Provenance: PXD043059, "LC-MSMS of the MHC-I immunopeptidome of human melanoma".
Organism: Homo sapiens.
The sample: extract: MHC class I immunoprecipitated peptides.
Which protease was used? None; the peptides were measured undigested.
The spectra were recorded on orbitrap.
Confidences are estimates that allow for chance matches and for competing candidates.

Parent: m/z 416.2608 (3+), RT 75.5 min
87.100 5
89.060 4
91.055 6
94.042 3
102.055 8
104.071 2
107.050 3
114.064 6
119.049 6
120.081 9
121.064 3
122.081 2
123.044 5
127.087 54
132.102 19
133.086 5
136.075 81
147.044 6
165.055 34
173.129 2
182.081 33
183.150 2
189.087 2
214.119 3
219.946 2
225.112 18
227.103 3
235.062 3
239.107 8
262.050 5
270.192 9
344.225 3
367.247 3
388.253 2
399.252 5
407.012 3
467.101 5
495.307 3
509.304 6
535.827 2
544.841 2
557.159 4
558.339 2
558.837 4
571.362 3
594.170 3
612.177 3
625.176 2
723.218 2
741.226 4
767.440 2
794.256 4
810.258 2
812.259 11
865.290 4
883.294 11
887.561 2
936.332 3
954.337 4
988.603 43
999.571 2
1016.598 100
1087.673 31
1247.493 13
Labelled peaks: Imm-E = 102.055, b2-NH3++ = 127.087, y1 = 132.102, b2 = 270.192, b3 = 367.247, b10++ = 558.339, y7 = 767.440, b8 = 887.561, a9 = 988.603, b9-NH3 = 999.571, b9 = 1016.598
Match: RLPIPRPGEVL, probability 99%
Modified residues: none
Molecular formula: C57H99N17O14
Bond coverage: 6 of 10
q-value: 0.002
Taxon: Homo sapiens
Precursor neutral mass: 1245.761 Da
Order not fixed by the main ion series: R1-L2, P5-G8